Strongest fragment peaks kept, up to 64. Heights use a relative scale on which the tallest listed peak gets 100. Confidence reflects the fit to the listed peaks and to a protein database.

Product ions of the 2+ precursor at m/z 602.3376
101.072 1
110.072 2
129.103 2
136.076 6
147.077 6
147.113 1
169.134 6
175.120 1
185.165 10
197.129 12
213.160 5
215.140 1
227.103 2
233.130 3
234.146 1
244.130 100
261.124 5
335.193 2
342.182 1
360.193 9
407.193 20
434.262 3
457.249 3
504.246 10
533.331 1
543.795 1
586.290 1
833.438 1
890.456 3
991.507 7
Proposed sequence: VLTGDNAVVTSK (prob. 0.99)
Molecular formula: C51H90N14O19
Theoretical neutral mass: 1202.6507 Da
Error: +8.3 ppm
Explained intensity: 17%
Bonds covered: 8 of 11
Neutral mass: 1202.661 Da
Order taken from the database: V1-L2, D5-A7
Fragment assignments:
| m/z | ion |
|---|---|
| 185.17 | a(2) |
| 991.51 | y(10) |
| 213.16 | b(2) |
| 890.46 | y(9) |
| 434.26 | y(4) |
| 335.19 | y(3) |
| 129.10 | y(1)-H2O |
| 147.11 | y(1) |
| 234.15 | y(2) |
| 533.33 | y(5) |
| 543.80 | y(11)-H2O^2 |
| 833.44 | y(8) |

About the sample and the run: Protein cleavage by trypsin. Note that the data were acquired on Q Exactive with HCD fragmentation.